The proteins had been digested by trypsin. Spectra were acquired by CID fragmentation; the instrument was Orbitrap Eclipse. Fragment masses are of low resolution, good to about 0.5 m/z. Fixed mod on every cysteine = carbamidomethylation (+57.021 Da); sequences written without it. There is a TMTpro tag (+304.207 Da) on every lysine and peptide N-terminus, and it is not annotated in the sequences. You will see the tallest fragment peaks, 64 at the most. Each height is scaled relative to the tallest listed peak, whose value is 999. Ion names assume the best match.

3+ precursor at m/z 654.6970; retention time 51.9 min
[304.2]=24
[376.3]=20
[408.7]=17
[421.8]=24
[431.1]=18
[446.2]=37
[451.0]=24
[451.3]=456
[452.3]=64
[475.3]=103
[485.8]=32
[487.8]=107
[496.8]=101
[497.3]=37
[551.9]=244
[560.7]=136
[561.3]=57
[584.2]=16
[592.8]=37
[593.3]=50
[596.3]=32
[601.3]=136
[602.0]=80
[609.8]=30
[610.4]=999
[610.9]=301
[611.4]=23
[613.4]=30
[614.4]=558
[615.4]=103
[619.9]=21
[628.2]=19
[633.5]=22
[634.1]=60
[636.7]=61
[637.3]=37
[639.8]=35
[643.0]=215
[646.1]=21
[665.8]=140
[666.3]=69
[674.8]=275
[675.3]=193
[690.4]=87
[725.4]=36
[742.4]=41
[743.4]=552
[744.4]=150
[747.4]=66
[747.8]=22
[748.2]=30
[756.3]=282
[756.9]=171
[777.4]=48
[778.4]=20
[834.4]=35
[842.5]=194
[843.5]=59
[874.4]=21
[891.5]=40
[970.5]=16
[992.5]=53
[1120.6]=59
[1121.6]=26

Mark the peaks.
b10^2+ = 610.4, y2 = 614.4, y3 = 743.4, y1 = 451.3, b12^2+ = 756.3, b11^2+ = 674.8, b9-18^2+ = 551.9, y4 = 842.5, b11-18^2+ = 665.8, b9^2+ = 560.7, b10-18^2+ = 601.3, b8-18^2+ = 487.8, b2 = 475.3, y2 isotope = 615.4, b8^2+ = 496.8, b4 = 690.4, b12-18^2+ = 747.4, y1 isotope = 452.3, y4 isotope = 843.5, b9 = 1120.6, b8 = 992.5, y8^2+ = 593.3, b5 = 777.4, b7 = 891.5, b7^2+ = 446.2, y3-18 = 725.4, b6 = 834.4, y5^2+ = 485.8, b9 isotope = 1121.6, y4^2+ = 421.8, b7-17 = 874.4, b1 = 376.3, b5 isotope = 778.4, y5 = 970.5

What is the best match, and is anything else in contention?
AVSQSGGTQVEYK [almost certain, 99%]

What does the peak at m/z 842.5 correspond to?
m/z 842.5 = y4; the last 4 residues (VEYK), charge 1+.

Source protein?
Neprosin PEP catalytic domain-containing protein (KY5_7519, A0A291QLY1), residues 279 to 291.

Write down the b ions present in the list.
b1, b2, b4, b5, b6, b7, b8, b9, b10, b11 and b12.

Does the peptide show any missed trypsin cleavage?
Missed cleavages: none.